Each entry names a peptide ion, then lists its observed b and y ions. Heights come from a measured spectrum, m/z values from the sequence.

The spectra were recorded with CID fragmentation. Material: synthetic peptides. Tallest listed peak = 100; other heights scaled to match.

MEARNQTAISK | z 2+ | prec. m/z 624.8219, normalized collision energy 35
234.145 17 y2+
347.229 6 y3+
418.266 6 y4+
451.711 6 b8++
488.229 4 b4+
494.780 100 y9++
519.314 6 y5+
551.769 4 b10++
559.302 4 y10++
602.271 4 b5+
730.330 4 b6+
761.415 4 y7+
831.378 7 b7+
902.415 28 b8+
988.553 6 y9+
1015.499 57 b9+
1102.531 17 b10+

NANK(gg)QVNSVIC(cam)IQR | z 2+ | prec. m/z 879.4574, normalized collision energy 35
300.130 1 b3+
303.178 12 y2+
416.262 12 y3+
438.242 2 y7++
485.739 4 b8++
542.268 11 b4+
576.292 100 y4+
670.327 8 b5+
689.376 66 y5+
729.896 27 y11++
769.395 23 b6+
786.917 40 y12++
788.445 20 y6+
822.436 33 y13++
883.438 3 b7+
970.470 6 b8+
989.520 80 y8+
1069.538 19 b9+
1088.588 45 y9+
1182.623 34 b10+
1216.647 42 y10+
1342.653 6 b11+
1455.737 11 b12+
1458.785 5 y11+
1583.796 10 b13+

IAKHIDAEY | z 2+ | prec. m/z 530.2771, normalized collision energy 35
182.081 14 y1+
185.128 5 b2+
311.124 4 y2+
313.223 1 b3+
339.700 2 b6++
374.169 2 y6++
375.219 5 b7++
382.161 5 y3+
438.217 9 y7++
439.740 100 b8++
450.282 4 b4+
473.735 12 y8++
497.188 8 y4+
563.366 24 b5+
610.272 3 y5+
678.393 19 b6+
747.331 15 y6+
749.430 16 b7+
875.426 16 y7+
878.473 29 b8+
946.463 6 y8+

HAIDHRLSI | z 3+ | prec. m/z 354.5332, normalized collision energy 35
110.071 20 Imm-H
132.102 17 y1+
209.103 24 b2+
219.134 20 y2+
287.640 35 b5++
313.193 100 y5++
322.187 7 b3+
332.218 7 y3+
365.691 50 b6++
370.706 4 y6++
422.233 26 b7++
427.248 13 y7++
437.214 72 b4+
462.767 50 y8++
465.749 100 b8++
488.319 35 y4+
625.378 4 y5+
740.405 4 y6+

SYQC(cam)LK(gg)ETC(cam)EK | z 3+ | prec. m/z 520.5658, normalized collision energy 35
251.103 14 b2+
379.161 2 b3+
436.186 4 y3+
447.711 14 b6++
454.711 32 y6++
511.253 10 y7++
512.232 3 b7++
537.234 12 y4+
539.192 4 b4+
562.756 1 b8++
591.268 22 y8++
652.276 9 b5+
655.297 100 y9++
666.276 33 y5+
736.829 5 y10++
908.414 1 y6+

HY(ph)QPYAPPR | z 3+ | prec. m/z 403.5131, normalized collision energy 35
136.589 5 y2++
175.119 5 y1+
185.116 12 y3++
220.634 13 y4++
272.172 8 y2+
302.166 2 y5++
303.607 10 b4++
350.692 13 y6++
369.224 77 y3+
381.096 3 b2+
385.139 100 b5++
420.657 68 b6++
440.262 80 y4+
509.154 13 b3+
517.710 1 b8++
536.237 1 y8++
603.325 3 y5+
606.207 7 b4+
769.271 13 b5+
840.308 4 b6+

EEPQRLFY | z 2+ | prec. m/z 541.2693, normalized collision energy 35
182.081 86 y1+
259.092 12 b2+
299.671 11 y4++
329.150 26 y2+
377.198 2 b6++
412.227 100 y6++
442.234 25 y3+
450.732 69 b7++
484.204 5 b4+
598.335 15 y4+
640.305 2 b5+
753.389 9 b6+
823.446 37 y6+
900.457 75 b7+

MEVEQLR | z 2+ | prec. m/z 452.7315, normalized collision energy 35
175.119 3 y1+
261.090 48 b2+
288.203 5 y2+
322.690 3 y5++
360.159 11 b3+
416.262 9 y3+
489.201 3 b4+
545.304 32 y4+
617.260 2 b5+
644.373 100 y5+
730.344 2 b6+
773.415 17 y6+

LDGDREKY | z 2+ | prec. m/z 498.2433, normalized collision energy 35
182.081 19 y1+
229.118 15 b2+
279.138 9 b5++
286.140 2 b3+
298.164 7 y4++
310.176 7 y2+
343.659 1 b6++
355.677 3 y5++
384.188 100 y6++
401.167 8 b4+
407.706 48 b7++
441.701 29 y7++
557.268 2 b5+
595.320 17 y4+
686.310 12 b6+
710.347 3 y5+
767.368 25 y6+
814.405 23 b7+
882.395 9 y7+

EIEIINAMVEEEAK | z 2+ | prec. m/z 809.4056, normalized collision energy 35
243.134 4 b2+
347.193 3 y3+
372.177 14 b3+
476.235 14 y4+
485.261 20 b4+
567.279 2 y10++
598.345 16 b5+
605.278 27 y5+
623.821 2 y11++
688.342 11 y12++
704.346 24 y6+
712.388 6 b6+
744.884 2 y13++
783.425 14 b7+
835.387 40 y7+
906.424 31 y8+
914.465 9 b8+
1013.534 13 b9+
1020.467 100 y9+
1133.551 65 y10+
1142.576 9 b10+
1246.635 15 y11+
1271.619 5 b11+
1375.677 12 y12+
1400.661 3 b12+
1471.698 5 b13+

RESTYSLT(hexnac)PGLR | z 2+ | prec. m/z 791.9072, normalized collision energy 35
286.151 5 b2+
288.203 5 y2+
345.224 5 y3+
373.183 4 b3+
419.209 1 b7++
430.248 3 y6++
442.277 67 y4+
473.764 1 y7++
474.231 9 b4+
555.295 4 y8++
571.272 9 b8++
605.819 4 y9++
619.799 1 b9++
637.294 9 b5+
648.309 3 b10++
649.335 2 y10++
704.851 6 b11++
713.857 4 y11++
724.326 13 b6+
746.404 19 y5+
837.410 10 b7+
946.520 13 y7+
1109.584 19 y8+
1141.537 53 b8+
1210.631 17 y9+
1238.590 2 b9+
1295.611 12 b10+
1297.663 48 y10+
1408.695 100 b11+
1426.706 72 y11+

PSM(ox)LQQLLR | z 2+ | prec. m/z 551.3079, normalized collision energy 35
175.119 28 y1+
185.092 11 b2+
288.203 36 y2+
329.206 2 y5++
332.127 23 b3+
385.748 2 y6++
401.287 38 y3+
445.212 28 b4+
459.266 19 y7++
502.781 26 y8++
529.346 100 y4+
573.270 17 b5+
657.404 85 y5+
701.329 15 b6+
770.488 72 y6+
814.413 13 b7+
917.524 51 y7+
927.497 30 b8+
1004.556 38 y8+

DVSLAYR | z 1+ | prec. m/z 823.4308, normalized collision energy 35
302.135 1 b3+
409.219 2 y3+
486.256 3 b5+
522.303 2 y4+
609.336 4 y5+
649.319 1 b6+
708.404 100 y6+

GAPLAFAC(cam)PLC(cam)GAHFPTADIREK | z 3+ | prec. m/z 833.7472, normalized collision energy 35
410.240 8 b5+
465.256 3 y8++
545.341 14 y4+
557.308 11 b6+
628.345 16 b7+
660.367 5 y5+
671.349 3 y12++
712.334 3 b14++
731.405 5 y6+
751.364 3 y13++
785.868 8 b15++
788.376 11 b8+
807.906 3 y14++
856.433 32 y15++
929.505 5 y8+
936.448 54 y16++
971.967 54 y17++
977.951 5 b19++
1045.501 100 y18++
1076.573 3 y9+
1081.020 54 y19++
1137.562 11 y20++
1186.088 5 y21++